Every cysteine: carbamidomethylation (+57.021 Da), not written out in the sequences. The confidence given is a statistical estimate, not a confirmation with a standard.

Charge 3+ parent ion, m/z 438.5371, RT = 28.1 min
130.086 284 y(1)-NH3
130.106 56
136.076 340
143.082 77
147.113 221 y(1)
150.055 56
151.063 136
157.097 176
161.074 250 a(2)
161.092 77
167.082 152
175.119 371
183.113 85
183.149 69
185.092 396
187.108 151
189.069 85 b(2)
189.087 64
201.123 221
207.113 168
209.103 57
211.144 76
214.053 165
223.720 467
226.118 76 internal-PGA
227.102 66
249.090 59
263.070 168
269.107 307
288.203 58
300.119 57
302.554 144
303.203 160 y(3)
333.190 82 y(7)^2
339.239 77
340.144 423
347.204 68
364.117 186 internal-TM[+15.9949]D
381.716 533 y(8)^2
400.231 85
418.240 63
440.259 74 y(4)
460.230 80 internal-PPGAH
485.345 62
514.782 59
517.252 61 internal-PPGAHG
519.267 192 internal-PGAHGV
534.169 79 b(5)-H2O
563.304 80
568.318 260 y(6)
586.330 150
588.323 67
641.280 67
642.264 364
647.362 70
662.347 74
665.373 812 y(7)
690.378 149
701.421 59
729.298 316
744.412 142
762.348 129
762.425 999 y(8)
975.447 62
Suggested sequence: GMTM[+15.9949]DPPGAHGVK 0.90; else GM[+15.9949]TMDPPGAHGVK 0.05
Localization is not certain.
PTMs: oxidation on M4
Mass error: -0.7 ppm
Explained intensity: 39%
Bond coverage: 7 of 12
Measured neutral mass: 1312.589 Da
Residues whose order the peaks leave open: G1-M2, T3-D5, G8-A9, G11-V12

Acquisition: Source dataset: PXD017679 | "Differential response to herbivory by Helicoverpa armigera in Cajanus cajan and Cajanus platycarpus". The sample is from Cajanus cajan. Conditions of this sample: material: leaf. Digestion enzyme: trypsin. The experiment used Q Exactive HF as its mass spectrometer.